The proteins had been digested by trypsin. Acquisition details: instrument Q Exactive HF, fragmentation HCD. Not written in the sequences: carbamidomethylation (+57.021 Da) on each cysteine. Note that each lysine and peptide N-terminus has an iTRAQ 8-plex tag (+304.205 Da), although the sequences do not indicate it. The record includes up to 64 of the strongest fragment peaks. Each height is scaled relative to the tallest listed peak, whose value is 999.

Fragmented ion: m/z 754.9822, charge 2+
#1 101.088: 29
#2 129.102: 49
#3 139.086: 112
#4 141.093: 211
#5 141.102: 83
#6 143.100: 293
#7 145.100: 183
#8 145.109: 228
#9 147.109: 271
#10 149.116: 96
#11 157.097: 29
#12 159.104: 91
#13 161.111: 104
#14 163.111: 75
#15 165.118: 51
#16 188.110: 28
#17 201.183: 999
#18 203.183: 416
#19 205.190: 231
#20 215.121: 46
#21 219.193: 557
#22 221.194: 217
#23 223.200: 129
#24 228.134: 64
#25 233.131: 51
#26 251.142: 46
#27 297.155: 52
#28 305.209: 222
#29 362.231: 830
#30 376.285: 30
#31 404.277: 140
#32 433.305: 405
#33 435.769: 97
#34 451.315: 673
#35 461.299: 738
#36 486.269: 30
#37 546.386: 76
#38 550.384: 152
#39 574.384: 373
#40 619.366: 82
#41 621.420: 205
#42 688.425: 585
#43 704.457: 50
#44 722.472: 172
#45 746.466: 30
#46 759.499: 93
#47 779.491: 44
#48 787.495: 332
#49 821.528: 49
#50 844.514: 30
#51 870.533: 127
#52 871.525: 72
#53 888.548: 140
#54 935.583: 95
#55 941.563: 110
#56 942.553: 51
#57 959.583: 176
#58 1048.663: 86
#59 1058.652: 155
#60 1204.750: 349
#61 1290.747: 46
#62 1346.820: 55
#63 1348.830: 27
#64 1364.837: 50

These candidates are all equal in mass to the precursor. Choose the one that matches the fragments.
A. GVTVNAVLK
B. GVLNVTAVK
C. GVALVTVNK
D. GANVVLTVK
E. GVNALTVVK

The answer is B, GVLNVTAVK. The counts of b and y ions that match are 5 for A, 15 for B, 5 for C, 5 for D and 7 for E.

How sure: 0.99
What each peak is: b1 at 362.231 | b2 at 461.299 | y1 at 451.315 | b4 at 688.425 | a2 at 433.305 | b3 at 574.384 | b5 at 787.495 | whole tag at 305.209 | y3 at 621.420 | b7 at 959.583 | y4 at 722.472 | b8 at 1058.652 | y2 at 550.384 | b6 at 888.548 | b6-H2O at 870.533 | b7-H2O at 941.563 | y6 at 935.583 | a5 at 759.499 | y7 at 1048.663 | a3 at 546.386 | b6-NH3 at 871.525 | int LN at 228.134 | b7-NH3 at 942.553 | y4-H2O at 704.457 | y5 at 821.528 | prec-NH3^2 at 746.466